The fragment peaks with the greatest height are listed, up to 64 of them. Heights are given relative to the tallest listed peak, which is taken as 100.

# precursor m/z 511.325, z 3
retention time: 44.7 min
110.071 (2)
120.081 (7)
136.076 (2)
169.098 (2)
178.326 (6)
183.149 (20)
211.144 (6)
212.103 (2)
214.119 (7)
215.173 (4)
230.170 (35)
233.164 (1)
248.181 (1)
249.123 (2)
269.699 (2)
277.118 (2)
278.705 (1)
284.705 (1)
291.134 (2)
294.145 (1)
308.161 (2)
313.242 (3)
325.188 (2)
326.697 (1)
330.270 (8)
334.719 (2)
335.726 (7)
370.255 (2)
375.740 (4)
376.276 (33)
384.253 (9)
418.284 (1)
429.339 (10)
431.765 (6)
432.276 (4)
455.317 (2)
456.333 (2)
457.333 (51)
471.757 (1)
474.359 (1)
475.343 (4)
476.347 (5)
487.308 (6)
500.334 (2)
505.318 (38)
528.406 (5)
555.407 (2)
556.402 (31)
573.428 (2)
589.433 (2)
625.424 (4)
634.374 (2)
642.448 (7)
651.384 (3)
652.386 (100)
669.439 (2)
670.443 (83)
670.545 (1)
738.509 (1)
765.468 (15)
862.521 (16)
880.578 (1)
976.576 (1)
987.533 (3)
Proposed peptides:
  K(+229.16)VVNPLFEK(+229.16) - 90%
Modified residues: a TMT 6/10/11-plex tag on K1 and a TMT 6/10/11-plex tag on K9; Monoisotopic mass: 1530.9539 Da; Explained intensity: 87%; Bond coverage: 7 of 8; Taxon: Homo sapiens; Measured neutral mass: 1530.953 Da
Interpreted peaks:
110.071 (2) unassigned
120.081 (7) imm(F)
136.076 (2) unassigned
169.098 (2) unassigned
178.326 (6) unassigned
183.149 (20) int PL-CO
211.144 (6) int PL
212.103 (2) int NP
214.119 (7) int VN
215.173 (4) unassigned
230.170 (35) intact tag
233.164 (1) unassigned
248.181 (1) unassigned
249.123 (2) int FE-CO
269.699 (2) b3-H2O++
277.118 (2) int FE
278.705 (1) b3++
284.705 (1) unassigned
291.134 (2) unassigned
294.145 (1) unassigned
308.161 (2) unassigned
313.242 (3) unassigned
325.188 (2) int NPL
326.697 (1) y3++
330.270 (8) a1
334.719 (2) unassigned
335.726 (7) b4++
370.255 (2) unassigned
375.740 (4) b5-NH3++
376.276 (33) y1
384.253 (9) b5++
418.284 (1) unassigned
429.339 (10) a2
431.765 (6) y5++
432.276 (4) unassigned
455.317 (2) unassigned
456.333 (2) unassigned
457.333 (51) b2
471.757 (1) unassigned
474.359 (1) unassigned
475.343 (4) unassigned
476.347 (5) unassigned
487.308 (6) y2-H2O
500.334 (2) unassigned
505.318 (38) y2
528.406 (5) a3
555.407 (2) unassigned
556.402 (31) b3
573.428 (2) unassigned
589.433 (2) unassigned
625.424 (4) unassigned
634.374 (2) y3-H2O
642.448 (7) a4
651.384 (3) unassigned
652.386 (100) y3
669.439 (2) unassigned
670.443 (83) b4
670.545 (1) unassigned
738.509 (1) unassigned
765.468 (15) y4
862.521 (16) y5
880.578 (1) b6
976.576 (1) unassigned
987.533 (3) unassigned

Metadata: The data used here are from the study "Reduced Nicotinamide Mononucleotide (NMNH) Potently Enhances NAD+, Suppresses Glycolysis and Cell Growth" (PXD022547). Taxon: Homo sapiens. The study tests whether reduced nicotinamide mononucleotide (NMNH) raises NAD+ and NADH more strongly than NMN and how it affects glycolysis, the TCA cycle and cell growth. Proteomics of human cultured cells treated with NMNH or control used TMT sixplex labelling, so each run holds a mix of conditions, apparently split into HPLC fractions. Conditions of this sample: material: cultured cells. Protease for the digest: trypsin. Instrument used: Orbitrap Fusion Lumos. Fragmentation used: HCD.